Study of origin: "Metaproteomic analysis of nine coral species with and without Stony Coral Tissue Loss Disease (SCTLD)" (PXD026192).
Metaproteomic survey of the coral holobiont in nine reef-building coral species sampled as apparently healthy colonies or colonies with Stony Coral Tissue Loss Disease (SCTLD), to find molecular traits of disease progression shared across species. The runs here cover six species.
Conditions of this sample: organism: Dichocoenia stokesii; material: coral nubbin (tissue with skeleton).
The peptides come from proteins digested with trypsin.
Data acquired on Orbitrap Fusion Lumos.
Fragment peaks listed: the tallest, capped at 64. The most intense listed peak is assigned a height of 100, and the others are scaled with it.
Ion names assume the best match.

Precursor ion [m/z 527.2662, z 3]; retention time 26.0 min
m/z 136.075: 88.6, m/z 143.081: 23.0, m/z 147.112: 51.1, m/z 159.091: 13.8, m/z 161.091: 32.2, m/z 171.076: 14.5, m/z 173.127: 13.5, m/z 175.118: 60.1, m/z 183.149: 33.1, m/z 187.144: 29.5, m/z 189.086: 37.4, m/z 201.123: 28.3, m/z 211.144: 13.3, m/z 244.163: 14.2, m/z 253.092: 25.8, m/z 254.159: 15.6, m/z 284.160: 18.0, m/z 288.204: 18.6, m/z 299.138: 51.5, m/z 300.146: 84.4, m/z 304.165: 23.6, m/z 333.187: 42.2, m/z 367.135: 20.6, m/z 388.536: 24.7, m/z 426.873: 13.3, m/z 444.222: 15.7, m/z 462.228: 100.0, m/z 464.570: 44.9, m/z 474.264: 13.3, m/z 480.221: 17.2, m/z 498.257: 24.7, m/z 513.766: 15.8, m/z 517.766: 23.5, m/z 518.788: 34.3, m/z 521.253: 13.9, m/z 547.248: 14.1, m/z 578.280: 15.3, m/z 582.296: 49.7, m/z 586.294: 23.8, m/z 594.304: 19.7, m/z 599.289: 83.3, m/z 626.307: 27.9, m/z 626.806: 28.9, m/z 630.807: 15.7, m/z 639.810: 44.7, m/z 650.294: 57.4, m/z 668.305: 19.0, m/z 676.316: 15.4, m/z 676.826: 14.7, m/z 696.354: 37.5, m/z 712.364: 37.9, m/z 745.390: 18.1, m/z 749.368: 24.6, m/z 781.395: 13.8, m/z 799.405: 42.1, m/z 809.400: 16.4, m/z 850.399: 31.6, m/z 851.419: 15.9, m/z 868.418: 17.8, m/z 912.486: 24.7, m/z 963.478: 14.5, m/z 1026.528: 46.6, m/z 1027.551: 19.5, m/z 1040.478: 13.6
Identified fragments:
y1 175.12
y3 333.19
y4 462.23
y5 599.29
y5(2+) 300.15
y6 712.36
y7 799.41
y8 912.49
y9 1026.53
y9(2+) 513.77
y10(2+) 582.30
y11(2+) 639.81
y11(3+) 426.87
y12(2+) 696.35
y12(3+) 464.57
b2 189.09
b6 668.31
b8 868.42
y4-18 444.22
y11-18(2+) 630.81
b2-18 171.08
b3-18 284.16
b6-18 650.29
b8-18 850.40
b9-18 963.48
a2 161.09
p-18(3+) 521.25
internal-LS-28 173.13
internal-LS 201.12
internal-DH 253.09
internal-DHN 367.14
internal-LDHN 480.22
Candidate: STLDHNLSIHEASR - 99%
Mods: none
Chemical formula: C65H106N22O24
Bond coverage: 11 of 13
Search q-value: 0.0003
Measured neutral mass: 1578.777 Da
Stretches of unproven order: S1-T2, A12-S13